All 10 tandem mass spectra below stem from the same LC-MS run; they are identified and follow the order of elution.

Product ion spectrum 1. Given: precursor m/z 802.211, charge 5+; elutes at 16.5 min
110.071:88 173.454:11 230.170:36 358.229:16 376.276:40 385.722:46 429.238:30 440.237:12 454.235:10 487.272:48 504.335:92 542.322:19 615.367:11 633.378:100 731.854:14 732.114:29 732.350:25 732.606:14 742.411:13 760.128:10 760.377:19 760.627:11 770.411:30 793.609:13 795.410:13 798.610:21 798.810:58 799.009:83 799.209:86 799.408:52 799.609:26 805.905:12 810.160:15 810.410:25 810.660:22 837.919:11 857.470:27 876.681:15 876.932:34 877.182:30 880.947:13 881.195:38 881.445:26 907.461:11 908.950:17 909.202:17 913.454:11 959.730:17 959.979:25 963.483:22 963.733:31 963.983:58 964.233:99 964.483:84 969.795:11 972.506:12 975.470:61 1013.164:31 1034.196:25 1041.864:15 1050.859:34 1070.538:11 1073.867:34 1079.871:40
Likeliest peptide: [TMT6plex]-QEPWHGENAK[TMT6plex]GESGQSTNREQDLLSHEQK[TMT6plex], strong
Explained intensity: 59% | Source protein: Semenogelin-1 (SEMG1, P04279)
Annotated peaks: {"imm. H": 110.071, "whole tag": 230.170, "b1": 358.229, "y1": 376.276, "y4++": 385.722, "y5++": 429.238, "b5++": 454.235, "b2": 487.272, "y2": 504.335, "y7++": 542.322, "y3-H2O": 615.367, "y3": 633.378, "a4": 742.411, "b4": 770.411, "p-H2O^5": 798.610, "p-NH3^5": 798.810, "p-NH3^5 iso1": 799.009, "p-NH3^5 iso2": 799.209, "p-NH3^5 iso3": 799.408, "y5": 857.470, "b5": 907.461, "b6": 964.483, "b22+++": 975.470, "b23+++": 1013.164, "y24+++": 1034.196, "b24+++": 1050.859, "b25+++": 1079.871}

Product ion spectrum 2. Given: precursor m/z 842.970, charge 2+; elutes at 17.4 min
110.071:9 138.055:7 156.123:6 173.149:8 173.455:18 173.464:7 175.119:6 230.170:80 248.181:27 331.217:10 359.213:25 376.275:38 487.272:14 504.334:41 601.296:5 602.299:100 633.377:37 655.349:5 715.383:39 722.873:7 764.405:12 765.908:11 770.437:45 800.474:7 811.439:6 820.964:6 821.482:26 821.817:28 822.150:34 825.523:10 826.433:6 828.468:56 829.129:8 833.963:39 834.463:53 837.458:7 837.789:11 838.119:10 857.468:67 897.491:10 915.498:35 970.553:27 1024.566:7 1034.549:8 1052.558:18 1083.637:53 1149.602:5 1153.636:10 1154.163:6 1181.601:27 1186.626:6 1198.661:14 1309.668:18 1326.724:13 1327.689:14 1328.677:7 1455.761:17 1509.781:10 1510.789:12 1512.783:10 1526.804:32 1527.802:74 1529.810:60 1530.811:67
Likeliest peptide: [TMT6plex]-EQDLLSHEQK[TMT6plex], very strong
Explained intensity: 60% | Source protein: Semenogelin-1 (SEMG1, P04279)
Annotated peaks: {"imm. H": 110.071, "whole tag": 230.170, "a1": 331.217, "b1": 359.213, "y1": 376.275, "b2": 487.272, "y2": 504.334, "b3": 602.299, "y3": 633.377, "y9-NH3++": 655.349, "b4": 715.383, "y4": 770.437, "a5": 800.474, "b5-NH3": 811.439, "b5": 828.468, "p-H2O++": 833.963, "p-H2O++ iso1": 834.463, "y5": 857.468, "b6-H2O": 897.491, "b6": 915.498, "y6": 970.553, "a7": 1024.566, "b7-H2O": 1034.549, "b7": 1052.558, "y7": 1083.637, "b8": 1181.601, "y8": 1198.661, "b9": 1309.668, "y9": 1326.724}

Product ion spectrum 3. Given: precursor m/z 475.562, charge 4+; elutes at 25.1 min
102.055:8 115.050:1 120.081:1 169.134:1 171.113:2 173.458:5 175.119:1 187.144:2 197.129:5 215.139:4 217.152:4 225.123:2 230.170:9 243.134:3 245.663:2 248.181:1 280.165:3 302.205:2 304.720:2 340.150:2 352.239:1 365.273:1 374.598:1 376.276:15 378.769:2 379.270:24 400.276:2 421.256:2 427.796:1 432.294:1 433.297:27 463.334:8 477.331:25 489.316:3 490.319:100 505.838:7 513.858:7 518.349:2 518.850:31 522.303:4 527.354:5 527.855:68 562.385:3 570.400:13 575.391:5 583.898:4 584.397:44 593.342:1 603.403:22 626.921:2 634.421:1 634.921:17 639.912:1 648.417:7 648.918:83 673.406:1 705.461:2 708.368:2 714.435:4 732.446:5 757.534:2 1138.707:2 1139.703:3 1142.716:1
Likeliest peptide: [TMT6plex]-GIK[TMT6plex]PVTLELGGK[TMT6plex], very strong
Explained intensity: 81% | Source protein: 4-trimethylaminobutyraldehyde dehydrogenase (ALDH9A1, P49189)
Annotated peaks: {"imm. E": 102.055, "internal-GG": 115.050, "internal-PV-CO": 169.134, "internal-LG": 171.113, "internal-TL-CO": 187.144, "internal-PV": 197.129, "internal-TL": 215.139, "y2++": 217.152, "internal-LE-H2O": 225.123, "whole tag": 230.170, "internal-LE": 243.134, "y3++": 245.663, "y4++": 302.205, "y1": 376.276, "b3++": 379.270, "b2": 400.276, "b4++": 427.796, "y2": 433.297, "b5++": 477.331, "y3": 490.319, "b6-H2O++": 518.850, "b6++": 527.855, "b7-H2O++": 575.391, "b7++": 584.397, "y4": 603.403, "b8-H2O++": 639.912, "b8++": 648.918, "b9++": 705.461, "y5-H2O": 714.435, "y5": 732.446, "b3": 757.534}

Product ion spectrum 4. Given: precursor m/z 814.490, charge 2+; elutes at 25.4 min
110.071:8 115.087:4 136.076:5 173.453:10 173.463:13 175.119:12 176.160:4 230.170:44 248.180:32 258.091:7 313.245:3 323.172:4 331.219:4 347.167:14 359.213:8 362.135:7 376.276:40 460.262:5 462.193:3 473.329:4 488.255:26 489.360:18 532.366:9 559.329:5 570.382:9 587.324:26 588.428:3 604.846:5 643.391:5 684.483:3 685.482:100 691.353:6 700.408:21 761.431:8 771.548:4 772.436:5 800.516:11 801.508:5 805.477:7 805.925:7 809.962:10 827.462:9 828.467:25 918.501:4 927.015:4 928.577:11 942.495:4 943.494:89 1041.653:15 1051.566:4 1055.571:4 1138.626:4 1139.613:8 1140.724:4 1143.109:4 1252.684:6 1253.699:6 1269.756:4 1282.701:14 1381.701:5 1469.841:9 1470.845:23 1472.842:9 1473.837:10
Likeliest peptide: [TMT6plex]-EEVLQDPVLK[TMT6plex], very strong
Explained intensity: 57% | Source protein: Dehydrogenase/reductase SDR family member 1 (DHRS1, Q96LJ7)
Annotated peaks: {"whole tag": 230.170, "a1": 331.219, "b1": 359.213, "y1": 376.276, "a2": 460.262, "b2": 488.255, "y2": 489.360, "a3": 559.329, "b3": 587.324, "y3": 588.428, "y4": 685.482, "b4": 700.408, "p-H2O++": 805.477, "b5": 828.467, "b6": 943.494, "y7": 1041.653, "b8": 1139.613, "y8": 1140.724, "y9": 1269.756}

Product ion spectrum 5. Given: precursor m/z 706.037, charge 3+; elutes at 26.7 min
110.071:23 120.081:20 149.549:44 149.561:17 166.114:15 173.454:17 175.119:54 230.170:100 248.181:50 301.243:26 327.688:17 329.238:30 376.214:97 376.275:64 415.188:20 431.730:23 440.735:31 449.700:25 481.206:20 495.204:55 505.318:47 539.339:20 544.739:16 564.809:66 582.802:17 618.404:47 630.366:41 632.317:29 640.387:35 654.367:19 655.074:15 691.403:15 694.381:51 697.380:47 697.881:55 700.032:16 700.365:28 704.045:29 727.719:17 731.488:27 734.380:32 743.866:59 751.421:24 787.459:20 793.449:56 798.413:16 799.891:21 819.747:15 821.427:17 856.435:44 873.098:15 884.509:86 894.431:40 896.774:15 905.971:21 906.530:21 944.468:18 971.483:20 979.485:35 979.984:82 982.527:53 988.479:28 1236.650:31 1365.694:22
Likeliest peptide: [TMT6plex]-VSMFVLGTGDEPPPERR, strong
Explained intensity: 31% | Source protein: Myoferlin (MYOF, Q9NZM1)
Annotated peaks: {"imm. F": 120.081, "y2++": 166.114, "y1": 175.119, "whole tag": 230.170, "a1": 301.243, "y5++": 327.688, "b1": 329.238, "y6++": 376.214, "y7-H2O++": 431.730, "y7++": 440.735, "y5": 654.367, "b4": 694.381, "p-H2O+++": 700.032, "p-NH3+++": 700.365, "y6": 751.421, "b5": 793.449, "b6": 906.530, "b10": 1236.650, "b11": 1365.694}

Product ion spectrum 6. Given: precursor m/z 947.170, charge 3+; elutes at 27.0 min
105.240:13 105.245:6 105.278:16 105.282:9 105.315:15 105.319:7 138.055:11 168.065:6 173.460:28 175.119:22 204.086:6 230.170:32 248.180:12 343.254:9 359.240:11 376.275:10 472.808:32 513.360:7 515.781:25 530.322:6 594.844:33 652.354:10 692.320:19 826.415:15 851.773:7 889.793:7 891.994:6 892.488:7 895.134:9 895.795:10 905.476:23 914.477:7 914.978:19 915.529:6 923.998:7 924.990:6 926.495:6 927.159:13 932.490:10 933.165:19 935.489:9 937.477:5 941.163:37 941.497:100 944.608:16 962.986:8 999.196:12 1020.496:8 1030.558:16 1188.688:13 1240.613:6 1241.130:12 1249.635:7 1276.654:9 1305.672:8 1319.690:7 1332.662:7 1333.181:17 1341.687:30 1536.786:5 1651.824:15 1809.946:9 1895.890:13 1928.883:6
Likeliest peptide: [TMT6plex]-LGLMRDDTIYEDEDVK[TMT6plex]EAIR, very strong
Explained intensity: 56% | Source protein: Cytochrome b-c1 complex subunit 7 (UQCRB, P14927)
Annotated peaks: {"y1": 175.119, "whole tag": 230.170, "b1": 343.254, "y3": 359.240, "y6++": 472.808, "b3": 513.360, "b7++": 515.781, "y7++": 530.322, "y8++": 594.844, "y9++": 652.354, "b12++": 826.415, "y13++": 905.476, "b6": 915.529, "p-H2O+++": 941.163, "p-NH3+++": 941.497, "y6": 944.608, "y14++": 962.986, "y15++": 1020.496, "b7": 1030.558, "y8": 1188.688, "y19-NH3++": 1240.613, "b17++": 1241.130, "b18++": 1276.654, "b11": 1536.786, "b12": 1651.824, "y13": 1809.946, "b14": 1895.890}

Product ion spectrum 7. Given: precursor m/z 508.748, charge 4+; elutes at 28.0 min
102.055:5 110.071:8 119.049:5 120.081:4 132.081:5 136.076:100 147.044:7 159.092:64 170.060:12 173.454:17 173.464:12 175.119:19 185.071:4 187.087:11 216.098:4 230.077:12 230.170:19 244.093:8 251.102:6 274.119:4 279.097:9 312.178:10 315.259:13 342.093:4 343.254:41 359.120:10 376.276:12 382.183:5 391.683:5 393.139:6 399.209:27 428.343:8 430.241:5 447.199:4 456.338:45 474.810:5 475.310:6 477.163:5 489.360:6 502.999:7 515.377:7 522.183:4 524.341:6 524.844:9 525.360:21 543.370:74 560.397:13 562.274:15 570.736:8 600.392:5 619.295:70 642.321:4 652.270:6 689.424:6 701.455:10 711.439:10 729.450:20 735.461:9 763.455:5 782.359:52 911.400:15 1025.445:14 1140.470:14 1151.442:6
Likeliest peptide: [TMT6plex]-LISWYDNEYGYSHR, very strong
Explained intensity: 80% | Source protein: Glyceraldehyde-3-phosphate dehydrogenase, testis-specific (GAPDHS, O14556)
Annotated peaks: {"imm. E": 102.055, "imm. H": 110.071, "imm. Y": 136.076, "imm. W": 159.092, "y1": 175.119, "internal-NE-CO": 216.098, "internal-DN": 230.077, "whole tag": 230.170, "internal-NE": 244.093, "internal-YS": 251.102, "internal-SW": 274.119, "internal-YD": 279.097, "y2": 312.178, "a1": 315.259, "b1": 343.254, "internal-DNE": 359.120, "y3-NH3": 382.183, "y6++": 391.683, "internal-YDN": 393.139, "y3": 399.209, "a2": 428.343, "y7-H2O++": 447.199, "b2": 456.338, "a3": 515.377, "internal-YDNE": 522.183, "b3-H2O": 525.360, "b3": 543.370, "y4": 562.274, "y9++": 570.736, "y5": 619.295, "y10++": 652.270, "a4": 701.455, "b4-H2O": 711.439, "b4": 729.450, "y6": 782.359, "y7": 911.400, "y8": 1025.445, "y9": 1140.470}

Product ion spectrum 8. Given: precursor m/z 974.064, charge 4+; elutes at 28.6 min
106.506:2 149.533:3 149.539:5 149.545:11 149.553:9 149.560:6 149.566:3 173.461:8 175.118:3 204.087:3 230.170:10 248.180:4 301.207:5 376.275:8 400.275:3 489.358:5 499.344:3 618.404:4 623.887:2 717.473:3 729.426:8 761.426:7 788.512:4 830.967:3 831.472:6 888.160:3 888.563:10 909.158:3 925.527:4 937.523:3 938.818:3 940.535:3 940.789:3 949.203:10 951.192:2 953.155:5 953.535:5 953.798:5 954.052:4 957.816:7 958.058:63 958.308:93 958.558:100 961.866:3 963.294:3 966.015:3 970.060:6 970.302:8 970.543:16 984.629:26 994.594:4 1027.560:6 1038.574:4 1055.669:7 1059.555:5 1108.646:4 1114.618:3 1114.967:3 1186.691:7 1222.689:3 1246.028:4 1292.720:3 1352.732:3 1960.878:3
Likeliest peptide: [TMT6plex]-AVVLM[Oxidation]SHLGRPDGVPMPDK[TMT6plex]YSLAPVAVELK[TMT6plex], strong
Explained intensity: 68% | Source protein: Phosphoglycerate kinase 2 (PGK2, P07205)
Annotated peaks: {"whole tag": 230.170, "b1": 301.207, "y1": 376.275, "b2": 400.275, "y2": 489.358, "b3": 499.344, "y3": 618.404, "y4": 717.473, "b12++": 761.426, "y5": 788.512, "b14-NH3++": 830.967, "y12++": 888.563, "b21+++": 909.158, "p-CH4SO++++": 958.058, "p-CH4SO++++ iso1": 958.308, "p-CH4SO++++ iso2": 958.558, "b23+++": 970.543, "y7": 984.629, "y14++": 994.594, "y8": 1055.669, "b18++": 1059.555, "y16++": 1108.646, "y18++": 1186.691, "y20++": 1292.720}

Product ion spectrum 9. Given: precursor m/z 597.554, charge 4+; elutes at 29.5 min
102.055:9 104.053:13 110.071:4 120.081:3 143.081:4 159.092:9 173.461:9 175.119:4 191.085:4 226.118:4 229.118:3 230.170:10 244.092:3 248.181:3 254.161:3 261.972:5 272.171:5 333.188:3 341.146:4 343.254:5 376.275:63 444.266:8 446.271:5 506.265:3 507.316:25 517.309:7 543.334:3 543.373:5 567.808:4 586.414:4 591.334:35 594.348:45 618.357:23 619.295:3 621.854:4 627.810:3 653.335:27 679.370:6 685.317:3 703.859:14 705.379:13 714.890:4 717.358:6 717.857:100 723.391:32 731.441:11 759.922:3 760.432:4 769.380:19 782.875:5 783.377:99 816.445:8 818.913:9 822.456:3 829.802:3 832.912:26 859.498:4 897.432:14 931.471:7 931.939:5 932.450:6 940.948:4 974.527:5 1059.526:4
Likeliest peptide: [TMT6plex]-LAEQAERYDEMVESMK[TMT6plex], very strong
Explained intensity: 64% | Source protein: 14-3-3 protein epsilon (YWHAE, P62258)
Annotated peaks: {"imm. E": 102.055, "imm. M": 104.053, "internal-VE": 229.118, "whole tag": 230.170, "y2++": 254.161, "b1": 343.254, "y1": 376.275, "y2": 507.316, "b3": 543.334, "y3": 594.348, "b9++": 653.335, "y4-H2O": 705.379, "b10++": 717.857, "y4": 723.391, "b11++": 783.377, "y5": 822.456, "b12++": 832.912, "b13++": 897.432, "b14-H2O++": 931.939, "b14++": 940.948}
Likely interfering peptide: [TMT6plex]-VDFPQDQLTALTGR (3+, m/z 597.33): y1 175.119, y3 333.188, b2 444.266, y4 446.271, y5 517.309, b3 591.334, y6 618.357, y7 731.441, b5 816.445, y8 859.498, b6 931.471, y9 974.527, b7 1059.526

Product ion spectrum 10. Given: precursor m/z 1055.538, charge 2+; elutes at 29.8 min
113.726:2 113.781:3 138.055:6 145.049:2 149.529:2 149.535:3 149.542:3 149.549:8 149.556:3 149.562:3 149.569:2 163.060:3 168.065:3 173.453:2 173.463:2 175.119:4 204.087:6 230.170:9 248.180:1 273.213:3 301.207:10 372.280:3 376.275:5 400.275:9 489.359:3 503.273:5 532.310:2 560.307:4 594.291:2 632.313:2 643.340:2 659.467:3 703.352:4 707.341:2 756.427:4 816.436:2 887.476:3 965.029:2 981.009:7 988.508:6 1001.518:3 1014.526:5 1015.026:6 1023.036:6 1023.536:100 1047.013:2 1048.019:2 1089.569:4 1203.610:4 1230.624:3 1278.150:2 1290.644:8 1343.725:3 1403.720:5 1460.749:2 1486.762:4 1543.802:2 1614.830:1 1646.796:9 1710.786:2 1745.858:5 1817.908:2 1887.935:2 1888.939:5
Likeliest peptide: [TMT6plex]-AVC[Carbamidomethyl]M[Oxidation]LSNTTAIAEAWAR, very strong
Explained intensity: 65%
Annotated peaks: {"y1": 175.119, "whole tag": 230.170, "a1": 273.213, "b1": 301.207, "a2": 372.280, "b2": 400.275, "y4": 503.273, "a3": 532.310, "b3": 560.307, "y5": 632.313, "b4-CH4SO": 643.340, "y6": 703.352, "b4": 707.341, "b5-CH4SO": 756.427, "y7": 816.436, "y8": 887.476, "p-CH4SO++": 1023.536, "p-NH3++": 1047.013, "y10": 1089.569, "y11": 1203.610, "y12": 1290.644, "b11-CH4SO": 1343.725, "y13": 1403.720, "b12-H2O": 1460.749, "y14-CH4SO": 1486.762, "b13-CH4SO": 1543.802, "b14-CH4SO": 1614.830, "y15-CH4SO": 1646.796, "y15": 1710.786, "y16-CH4SO": 1745.858}

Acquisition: The sample comes from Homo sapiens. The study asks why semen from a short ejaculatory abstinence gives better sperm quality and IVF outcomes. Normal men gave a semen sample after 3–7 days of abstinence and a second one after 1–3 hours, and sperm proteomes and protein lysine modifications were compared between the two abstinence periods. Sample details: material: sperm from semen; clinical group: normal. Proteins were cut into peptides with trypsin. Peptides were fragmented with HCD and the spectra were recorded on Orbitrap Fusion.